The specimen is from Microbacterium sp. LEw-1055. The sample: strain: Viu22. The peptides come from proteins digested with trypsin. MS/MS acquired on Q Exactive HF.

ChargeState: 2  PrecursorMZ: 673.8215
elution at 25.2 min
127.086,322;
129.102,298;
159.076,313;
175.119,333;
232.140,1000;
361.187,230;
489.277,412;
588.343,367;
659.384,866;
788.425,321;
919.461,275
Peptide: TGDGPMEAVKEGR
Confidence: secure, 99%
Alternatives: n/a
Modified residues: none
Elemental formula: C54H91N17O21S
Calculated monoisotopic mass: 1345.6296 Da
Share of listed intensity explained: 87%
Cleavages seen: 9 of 12
Neutral mass: 1345.628 Da
Peak annotations: 175.119 [y1], 232.140 [y2], 361.187 [y3], 489.277 [y4], 588.343 [y5], 659.384 [y6], 788.425 [y7], 919.461 [y8], 159.076 [b2]